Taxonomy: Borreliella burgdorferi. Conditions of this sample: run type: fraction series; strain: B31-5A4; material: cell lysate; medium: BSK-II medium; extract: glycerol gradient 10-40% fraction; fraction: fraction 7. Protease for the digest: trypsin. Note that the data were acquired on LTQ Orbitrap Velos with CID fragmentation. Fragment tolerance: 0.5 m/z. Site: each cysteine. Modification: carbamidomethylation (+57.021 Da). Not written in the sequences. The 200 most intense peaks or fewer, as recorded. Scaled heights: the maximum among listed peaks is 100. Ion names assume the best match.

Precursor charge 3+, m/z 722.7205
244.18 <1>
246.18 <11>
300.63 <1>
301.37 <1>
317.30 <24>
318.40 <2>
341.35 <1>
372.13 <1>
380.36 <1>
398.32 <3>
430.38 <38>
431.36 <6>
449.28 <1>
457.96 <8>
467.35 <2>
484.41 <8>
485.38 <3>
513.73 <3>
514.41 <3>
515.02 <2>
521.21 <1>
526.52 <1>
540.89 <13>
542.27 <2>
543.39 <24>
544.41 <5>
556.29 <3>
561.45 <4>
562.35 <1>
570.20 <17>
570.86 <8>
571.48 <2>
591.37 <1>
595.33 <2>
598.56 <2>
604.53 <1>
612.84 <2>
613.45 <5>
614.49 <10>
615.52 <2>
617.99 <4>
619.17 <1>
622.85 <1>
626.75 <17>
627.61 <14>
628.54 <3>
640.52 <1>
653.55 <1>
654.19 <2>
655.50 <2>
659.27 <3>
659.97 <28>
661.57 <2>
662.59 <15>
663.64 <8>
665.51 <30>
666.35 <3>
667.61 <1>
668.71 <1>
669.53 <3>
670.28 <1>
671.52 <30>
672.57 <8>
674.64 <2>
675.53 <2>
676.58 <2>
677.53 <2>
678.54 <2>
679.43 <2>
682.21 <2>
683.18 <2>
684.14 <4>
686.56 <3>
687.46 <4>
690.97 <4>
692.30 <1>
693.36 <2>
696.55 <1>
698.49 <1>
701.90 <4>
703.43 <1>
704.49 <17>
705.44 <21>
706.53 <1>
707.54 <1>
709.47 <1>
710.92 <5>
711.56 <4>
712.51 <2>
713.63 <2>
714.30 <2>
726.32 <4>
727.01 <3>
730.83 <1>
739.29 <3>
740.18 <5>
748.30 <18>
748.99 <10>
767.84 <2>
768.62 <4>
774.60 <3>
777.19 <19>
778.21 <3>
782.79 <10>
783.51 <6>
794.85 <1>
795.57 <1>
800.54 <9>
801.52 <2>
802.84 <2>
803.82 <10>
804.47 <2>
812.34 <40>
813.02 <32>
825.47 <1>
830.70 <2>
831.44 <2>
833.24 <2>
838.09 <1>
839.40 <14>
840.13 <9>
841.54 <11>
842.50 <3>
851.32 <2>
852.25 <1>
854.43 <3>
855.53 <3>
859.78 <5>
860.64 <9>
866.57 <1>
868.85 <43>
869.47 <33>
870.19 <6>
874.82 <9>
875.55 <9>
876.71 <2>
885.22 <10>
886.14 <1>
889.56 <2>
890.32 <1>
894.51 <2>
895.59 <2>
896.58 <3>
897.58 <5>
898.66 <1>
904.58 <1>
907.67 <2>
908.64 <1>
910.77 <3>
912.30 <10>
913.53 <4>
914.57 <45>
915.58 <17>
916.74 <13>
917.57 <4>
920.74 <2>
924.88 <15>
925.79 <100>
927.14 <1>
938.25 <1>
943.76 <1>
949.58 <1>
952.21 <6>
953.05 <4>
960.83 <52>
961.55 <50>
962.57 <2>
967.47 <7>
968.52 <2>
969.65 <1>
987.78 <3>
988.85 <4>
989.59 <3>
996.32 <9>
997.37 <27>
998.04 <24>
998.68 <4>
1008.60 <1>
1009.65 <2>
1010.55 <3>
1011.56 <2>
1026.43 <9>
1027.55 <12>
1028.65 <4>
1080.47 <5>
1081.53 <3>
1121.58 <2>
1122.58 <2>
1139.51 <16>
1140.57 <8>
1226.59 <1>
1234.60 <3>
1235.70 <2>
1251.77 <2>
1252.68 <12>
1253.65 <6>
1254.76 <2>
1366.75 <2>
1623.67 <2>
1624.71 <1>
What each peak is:
b20²⁺	925.79
b21²⁺	960.83
y9	914.57
b19²⁺	868.85
b18²⁺	812.34
y4	430.38
y7	671.52
y3	317.30
y5	543.39
y21²⁺	998.04
b17²⁺	777.19
b16²⁺	748.30
b14²⁺	626.75
y9 isotope	915.58
b13	1139.51
b14	1252.68
y10	1027.55
y2	246.18
b10 or y17²⁺	841.54
y18²⁺	885.22
y6	614.49
y8	800.54
b12	1026.43
y9²⁺	457.96
b13 isotope	1140.57
y7 isotope	672.57
y4 isotope	431.36
y8-NH3	783.51
b14 isotope	1253.65
y5 isotope	544.41
y9-NH3	897.58
b8	613.45
y10 isotope	1028.65
b5	398.32
y9-H2O	896.58
y8 isotope	801.52
b13-H2O	1121.58
b11-H2O	894.51
y19²⁺	920.74
y6 isotope	615.52
b13-H2O isotope	1122.58
y9-NH3 isotope	898.66
Ranking: {"ATPGASGADLANLINEGALIAAR": 0.99}
Modifications: none | Molecular formula: C92H156N28O32 | Monoisotopic mass: 2165.1440 Da | Precursor mass error: -2.0 ppm | Bond coverage: 14 of 22 | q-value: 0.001 | Protein: ATP-dependent zinc metalloprotease FtsH (ftsH, B7J0N5) | Residues: 372-394 | Species: Borreliella burgdorferi | Observed mass: 2165.140 Da | Residues the ladder does not order: A1-T2, P3-G4, S6-A8, D9-N12, A22-R23